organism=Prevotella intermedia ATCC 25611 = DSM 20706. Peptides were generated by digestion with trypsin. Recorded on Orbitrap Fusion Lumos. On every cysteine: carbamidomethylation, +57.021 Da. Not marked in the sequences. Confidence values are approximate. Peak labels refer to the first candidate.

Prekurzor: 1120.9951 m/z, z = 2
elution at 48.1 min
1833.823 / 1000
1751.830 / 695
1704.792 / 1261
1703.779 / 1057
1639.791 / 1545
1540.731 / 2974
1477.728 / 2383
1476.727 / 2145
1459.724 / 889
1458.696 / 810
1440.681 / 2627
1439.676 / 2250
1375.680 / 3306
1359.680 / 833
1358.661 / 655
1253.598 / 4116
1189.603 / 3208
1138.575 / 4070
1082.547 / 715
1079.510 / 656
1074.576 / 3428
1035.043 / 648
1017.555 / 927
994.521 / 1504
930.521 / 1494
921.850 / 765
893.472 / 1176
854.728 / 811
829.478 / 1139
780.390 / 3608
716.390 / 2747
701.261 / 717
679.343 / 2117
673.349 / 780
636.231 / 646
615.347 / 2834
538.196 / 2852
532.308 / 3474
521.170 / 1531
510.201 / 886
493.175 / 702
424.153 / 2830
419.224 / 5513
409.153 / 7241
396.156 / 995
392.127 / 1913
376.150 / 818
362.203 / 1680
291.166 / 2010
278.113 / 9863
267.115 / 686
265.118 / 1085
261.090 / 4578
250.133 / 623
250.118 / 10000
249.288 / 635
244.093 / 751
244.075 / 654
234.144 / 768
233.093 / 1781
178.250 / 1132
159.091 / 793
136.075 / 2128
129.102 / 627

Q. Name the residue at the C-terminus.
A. Lysine, written K.

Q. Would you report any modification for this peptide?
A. Yes, report oxidation on M14.

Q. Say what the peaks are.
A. 234.144: y2, 291.166: y3, 362.203: y4, 419.224: y5, 532.308: y6, 679.343: y7, 780.390: y8, 893.472: y9, 994.521: y10, 1138.575: y12, 1253.598: y13, 1439.676: y14, 1540.731: y15, 1703.779: y16, 278.113: b2, 409.153: b3, 538.196: b4, 701.261: b5, 129.102: y1-H2O, 615.347: y7-CH4SO, 716.390: y8-CH4SO, 829.478: y9-CH4SO, 930.521: y10-CH4SO, 1017.555: y11-CH4SO, 1074.576: y12-CH4SO, 1189.603: y13-CH4SO, 1375.680: y14-CH4SO, 1476.727: y15-CH4SO, 1639.791: y16-CH4SO, 261.090: b2-NH3, 392.127: b3-NH3, 521.170: b4-NH3, 250.118: a2, 510.201: a4, 265.118: int. YT, 424.153: int. YME, 136.075: imm(Y), 159.091: imm(W), 1440.681: y14 isotope, 1477.728: y15-CH4SO isotope, 1704.792: y16 isotope

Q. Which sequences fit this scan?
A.
* NYMEYTWDGSTLTM(ox)LGAGSK - 0.99

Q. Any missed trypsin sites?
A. Zero.